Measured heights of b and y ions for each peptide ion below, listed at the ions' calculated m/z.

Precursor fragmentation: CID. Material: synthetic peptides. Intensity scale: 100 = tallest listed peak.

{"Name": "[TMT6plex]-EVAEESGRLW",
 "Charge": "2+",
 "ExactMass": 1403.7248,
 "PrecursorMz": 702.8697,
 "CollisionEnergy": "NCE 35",
 "mass": [205.0972, 318.1812, 359.2128, 374.1928, 458.2812, 474.2823, 529.3184, 531.3038, 544.2827, 600.8247, 618.3358, 658.3609, 747.3784, 787.4035, 874.4355, 876.4210, 931.4570, 947.4581, 1046.5265, 1087.5581, 1200.6422],
 "int": [1, 2, 22, 4, 16, 1, 17, 4, 70, 100, 33, 33, 18, 32, 12, 8, 6, 16, 26, 2, 2],
 "ion": ["y1", "y2", "b1", "y6++", "b2", "y3", "b3", "y4", "b8++", "b9++", "y5", "b4", "y6", "b5", "b6", "y7", "b7", "y8", "y9", "b8", "b9"]}

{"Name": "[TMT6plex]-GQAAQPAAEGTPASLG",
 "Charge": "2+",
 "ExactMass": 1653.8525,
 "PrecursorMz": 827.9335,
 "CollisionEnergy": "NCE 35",
 "mass": [276.1554, 415.2502, 444.2453, 486.2874, 545.2930, 557.3245, 602.3144, 685.3831, 731.3570, 782.4358, 802.3941, 853.4730, 924.5101, 970.4840, 1053.5526, 1098.5426, 1110.5741, 1169.5797, 1211.6218, 1240.6168, 1379.7117],
 "int": [1, 3, 38, 3, 3, 11, 9, 80, 17, 7, 7, 12, 32, 59, 28, 8, 5, 1, 100, 1, 3],
 "ion": ["y3", "b2", "y5", "b3", "y6", "b4", "y7", "b5", "y8", "b6", "y9", "b7", "b8", "y11", "b9", "y12", "b10", "y13", "b11", "y14", "b13"]}

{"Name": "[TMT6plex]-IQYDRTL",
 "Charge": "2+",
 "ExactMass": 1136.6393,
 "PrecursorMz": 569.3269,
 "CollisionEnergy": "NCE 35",
 "mass": [233.1496, 343.2543, 389.2507, 453.2558, 471.3128, 504.2776, 634.3762, 667.3409, 749.4031, 795.3995],
 "int": [4, 23, 65, 63, 20, 27, 13, 9, 100, 33],
 "ion": ["y2", "b1", "y3", "b5++", "b2", "y4", "b3", "y5", "b4", "y6"]}

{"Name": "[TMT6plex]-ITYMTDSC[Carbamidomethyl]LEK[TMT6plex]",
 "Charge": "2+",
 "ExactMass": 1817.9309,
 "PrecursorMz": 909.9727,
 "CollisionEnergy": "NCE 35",
 "mass": [343.2543, 376.2757, 444.3019, 505.3183, 606.7937, 607.3653, 618.4024, 738.4058, 778.4330, 839.4534, 865.4651, 954.4804, 980.4920, 1041.5125, 1081.5397, 1201.5431, 1212.5802, 1314.6271, 1375.6436, 1443.6697, 1476.6912],
 "int": [18, 22, 17, 12, 1, 23, 10, 25, 10, 11, 100, 79, 18, 7, 36, 8, 29, 8, 20, 20, 42],
 "ion": ["b1", "y1", "b2", "y2", "y8++", "b3", "y3", "b4", "y4", "b5", "y5", "b6", "y6", "b7", "y7", "b8", "y8", "b9", "y9", "b10", "y10"]}

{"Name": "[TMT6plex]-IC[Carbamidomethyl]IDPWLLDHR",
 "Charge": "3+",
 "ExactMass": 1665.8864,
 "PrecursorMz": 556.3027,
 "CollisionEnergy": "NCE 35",
 "mass": [175.1190, 270.6481, 312.1779, 327.1901, 343.2543, 420.2298, 427.2048, 468.7561, 503.2849, 526.2696, 540.2889, 616.3690, 653.3729, 731.3959, 746.8947, 828.4487, 839.4523, 936.5050, 1014.5280, 1127.6121],
 "int": [2, 1, 29, 4, 3, 1, 10, 100, 11, 4, 33, 6, 29, 77, 3, 11, 5, 7, 10, 2],
 "ion": ["y1", "y4++", "y2", "y5++", "b1", "y6++", "y3", "y7++", "b2", "y8++", "y4", "b3", "y5", "b4", "b10++", "b5", "y6", "y7", "b6", "b7"]}